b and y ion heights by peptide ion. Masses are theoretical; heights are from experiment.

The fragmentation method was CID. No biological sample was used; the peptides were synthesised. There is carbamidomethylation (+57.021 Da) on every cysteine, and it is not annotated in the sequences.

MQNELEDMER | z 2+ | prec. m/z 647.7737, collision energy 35
mz 260.106 intensity 22 (b2)
mz 304.162 intensity 5 (y2)
mz 340.139 intensity 3 (y5^2+)
mz 374.149 intensity 8 (b3)
mz 435.202 intensity 14 (y3)
mz 461.203 intensity 3 (y7^2+)
mz 503.192 intensity 18 (b4)
mz 518.224 intensity 6 (y8^2+)
mz 550.229 intensity 31 (y4)
mz 582.253 intensity 15 (y9^2+)
mz 616.276 intensity 18 (b5)
mz 679.272 intensity 45 (y5)
mz 745.319 intensity 6 (b6)
mz 792.356 intensity 50 (y6)
mz 860.345 intensity 8 (b7)
mz 921.398 intensity 17 (y7)
mz 991.386 intensity 4 (b8)
mz 1035.441 intensity 100 (y8)
mz 1120.429 intensity 6 (b9)
mz 1163.500 intensity 4 (y9)

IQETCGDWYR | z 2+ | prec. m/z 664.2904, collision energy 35
mz 242.150 intensity 23 (b2)
mz 338.182 intensity 8 (y2)
mz 371.193 intensity 11 (b3)
mz 472.240 intensity 6 (b4)
mz 479.198 intensity 1 (y7^2+)
mz 524.262 intensity 14 (y3)
mz 543.719 intensity 2 (y8^2+)
mz 607.748 intensity 21 (y9^2+)
mz 632.271 intensity 9 (b5)
mz 639.289 intensity 4 (y4)
mz 689.292 intensity 1 (b6)
mz 696.310 intensity 19 (y5)
mz 804.319 intensity 8 (b7)
mz 856.341 intensity 25 (y6)
mz 957.388 intensity 41 (y7)
mz 990.399 intensity 5 (b8)
mz 1086.431 intensity 100 (y8)
mz 1153.462 intensity 5 (b9)
mz 1214.490 intensity 1 (y9)

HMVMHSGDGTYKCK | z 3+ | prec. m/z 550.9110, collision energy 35
mz 269.107 intensity 38 (b2)
mz 307.143 intensity 17 (y2)
mz 318.641 intensity 17 (b5^2+)
mz 350.178 intensity 17 (y5^2+)
mz 362.157 intensity 28 (b6^2+)
mz 368.175 intensity 10 (b3)
mz 378.689 intensity 34 (y6^2+)
mz 390.668 intensity 14 (b7^2+)
mz 435.238 intensity 10 (y3)
mz 436.203 intensity 7 (y7^2+)
mz 448.181 intensity 31 (b8^2+)
mz 464.713 intensity 7 (y8^2+)
mz 476.692 intensity 17 (b9^2+)
mz 499.216 intensity 52 (b4)
mz 508.229 intensity 86 (y9^2+)
mz 527.216 intensity 34 (b10^2+)
mz 576.759 intensity 17 (y10^2+)
mz 598.302 intensity 17 (y4)
mz 608.747 intensity 17 (b11^2+)
mz 636.274 intensity 24 (b5)
mz 642.279 intensity 28 (y11^2+)
mz 672.795 intensity 28 (b12^2+)
mz 691.813 intensity 100 (y12^2+)
mz 699.349 intensity 17 (y5)
mz 723.307 intensity 10 (b6)
mz 752.810 intensity 48 (b13^2+)
mz 756.371 intensity 28 (y6)
mz 757.333 intensity 69 (y13^2+)
mz 871.398 intensity 10 (y7)
mz 895.355 intensity 10 (b8)
mz 928.419 intensity 14 (y8)
mz 1015.451 intensity 10 (y9)
mz 1053.424 intensity 3 (b10)

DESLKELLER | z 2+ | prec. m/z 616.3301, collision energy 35
mz 175.119 intensity 3 (y1)
mz 245.077 intensity 15 (b2)
mz 287.148 intensity 2 (b5^2+)
mz 304.162 intensity 8 (y2)
mz 332.109 intensity 18 (b3)
mz 394.237 intensity 16 (y6^2+)
mz 408.211 intensity 2 (b7^2+)
mz 417.246 intensity 18 (y3)
mz 445.193 intensity 3 (b4)
mz 450.779 intensity 9 (y7^2+)
mz 494.295 intensity 82 (y8^2+)
mz 529.274 intensity 1 (b9^2+)
mz 530.330 intensity 41 (y4)
mz 558.817 intensity 95 (y9^2+)
mz 573.288 intensity 3 (b5)
mz 659.372 intensity 100 (y5)
mz 702.330 intensity 10 (b6)
mz 787.467 intensity 80 (y6)
mz 815.415 intensity 8 (b7)
mz 900.551 intensity 17 (y7)
mz 928.499 intensity 4 (b8)
mz 987.583 intensity 16 (y8)
mz 1057.541 intensity 6 (b9)

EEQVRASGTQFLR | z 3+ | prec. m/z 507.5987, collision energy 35
mz 435.271 intensity 67 (y3)
mz 440.238 intensity 33 (y8^2+)
mz 518.288 intensity 100 (y9^2+)
mz 563.330 intensity 44 (y4)
mz 567.823 intensity 22 (y10^2+)
mz 631.852 intensity 44 (y11^2+)
mz 664.378 intensity 22 (y5)
mz 713.358 intensity 44 (b6)
mz 721.399 intensity 33 (y6)
mz 808.431 intensity 11 (y7)

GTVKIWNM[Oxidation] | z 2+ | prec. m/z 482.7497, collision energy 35
mz 159.076 intensity 7 (b2)
mz 166.053 intensity 14 (y1)
mz 258.145 intensity 3 (b3)
mz 280.096 intensity 60 (y2)
mz 343.205 intensity 2 (b6^2+)
mz 354.181 intensity 2 (y5^2+)
mz 386.240 intensity 13 (b4)
mz 400.227 intensity 3 (b7^2+)
mz 403.715 intensity 13 (y6^2+)
mz 454.239 intensity 50 (y7^2+)
mz 466.175 intensity 100 (y3)
mz 499.324 intensity 32 (b5)
mz 579.260 intensity 13 (y4)
mz 685.403 intensity 87 (b6)
mz 707.354 intensity 36 (y5)
mz 799.446 intensity 33 (b7)
mz 806.423 intensity 20 (y6)

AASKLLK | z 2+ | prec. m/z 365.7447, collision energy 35
mz 143.081 intensity 25 (b2)
mz 147.113 intensity 19 (y1)
mz 230.114 intensity 3 (b3)
mz 260.197 intensity 7 (y2)
mz 294.708 intensity 32 (y5^2+)
mz 330.226 intensity 55 (y6^2+)
mz 358.208 intensity 3 (b4)
mz 373.281 intensity 9 (y3)
mz 471.293 intensity 8 (b5)
mz 501.376 intensity 9 (y4)
mz 584.377 intensity 32 (b6)
mz 588.408 intensity 100 (y5)
mz 659.445 intensity 10 (y6)

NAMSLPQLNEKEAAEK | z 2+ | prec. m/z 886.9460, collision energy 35
mz 317.128 intensity 3 (b3)
mz 347.193 intensity 1 (y3)
mz 404.160 intensity 3 (b4)
mz 418.230 intensity 3 (y4)
mz 517.244 intensity 2 (b5)
mz 547.272 intensity 3 (y5)
mz 628.828 intensity 15 (y11^2+)
mz 675.367 intensity 4 (y6)
mz 685.370 intensity 7 (y12^2+)
mz 728.886 intensity 12 (y13^2+)
mz 794.406 intensity 10 (y14^2+)
mz 804.410 intensity 3 (y7)
mz 813.893 intensity 2 (b15^2+)
mz 829.925 intensity 6 (y15^2+)
mz 855.439 intensity 3 (b8)
mz 918.453 intensity 7 (y8)
mz 1031.537 intensity 5 (y9)
mz 1098.525 intensity 2 (b10)
mz 1159.595 intensity 2 (y10)
mz 1256.648 intensity 100 (y11)
mz 1355.662 intensity 3 (b12)
mz 1369.732 intensity 6 (y12)
mz 1426.699 intensity 2 (b13)
mz 1456.764 intensity 8 (y13)
mz 1497.737 intensity 3 (b14)
mz 1626.779 intensity 2 (b15)

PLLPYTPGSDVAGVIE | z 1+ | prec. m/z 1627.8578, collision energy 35
mz 584.344 intensity 4 (b5)
mz 685.392 intensity 13 (b6)
mz 702.367 intensity 2 (y7)
mz 782.445 intensity 2 (b7)
mz 789.399 intensity 2 (y8)
mz 839.466 intensity 1 (b8)
mz 926.498 intensity 3 (b9)
mz 943.473 intensity 82 (y10)
mz 1041.525 intensity 22 (b10)
mz 1044.521 intensity 66 (y11)
mz 1140.594 intensity 17 (b11)
mz 1207.584 intensity 1 (y12)
mz 1211.631 intensity 22 (b12)
mz 1268.652 intensity 12 (b13)
mz 1304.637 intensity 100 (y13)
mz 1367.721 intensity 64 (b14)
mz 1417.721 intensity 30 (y14)
mz 1480.805 intensity 74 (b15)

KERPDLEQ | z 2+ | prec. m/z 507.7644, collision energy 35
mz 147.076 intensity 16 (y1)
mz 258.145 intensity 21 (b2)
mz 276.119 intensity 5 (y2)
mz 313.666 intensity 2 (b5^2+)
mz 389.203 intensity 18 (y3)
mz 414.246 intensity 30 (b3)
mz 434.730 intensity 51 (b7^2+)
mz 443.717 intensity 16 (y7^2+)
mz 601.283 intensity 25 (y5)
mz 626.326 intensity 56 (b5)
mz 739.410 intensity 23 (b6)
mz 757.384 intensity 26 (y6)
mz 868.452 intensity 100 (b7)
mz 886.427 intensity 30 (y7)

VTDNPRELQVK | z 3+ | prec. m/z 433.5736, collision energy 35
mz 201.123 intensity 7 (b2)
mz 492.285 intensity 6 (y8^2+)
mz 549.799 intensity 100 (y9^2+)
mz 576.804 intensity 4 (b10^2+)
mz 600.323 intensity 57 (y10^2+)

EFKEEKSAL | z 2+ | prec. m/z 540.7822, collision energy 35
mz 402.727 intensity 33 (y7^2+)
mz 418.266 intensity 11 (y4)
mz 475.235 intensity 33 (b8^2+)
mz 476.261 intensity 100 (y8^2+)
mz 547.309 intensity 11 (y5)
mz 676.351 intensity 33 (y6)
mz 804.446 intensity 11 (y7)

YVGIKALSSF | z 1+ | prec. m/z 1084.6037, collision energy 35
mz 320.160 intensity 4 (b3)
mz 433.245 intensity 11 (b4)
mz 561.340 intensity 11 (b5)
mz 632.377 intensity 37 (b6)
mz 652.366 intensity 27 (y6)
mz 745.461 intensity 100 (b7)
mz 765.451 intensity 7 (y7)
mz 822.472 intensity 36 (y8)
mz 832.493 intensity 67 (b8)
mz 919.525 intensity 85 (b9)
mz 921.540 intensity 2 (y9)

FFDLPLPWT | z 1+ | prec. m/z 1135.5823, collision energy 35
mz 403.198 intensity 47 (y3)
mz 410.171 intensity 16 (b3)
mz 516.282 intensity 2 (y4)
mz 523.255 intensity 14 (b4)
mz 613.334 intensity 87 (y5)
mz 620.308 intensity 24 (b5)
mz 726.419 intensity 10 (y6)
mz 733.392 intensity 100 (b6)
mz 830.445 intensity 3 (b7)
mz 841.445 intensity 3 (y7)
mz 988.514 intensity 12 (y8)
mz 1016.524 intensity 63 (b8)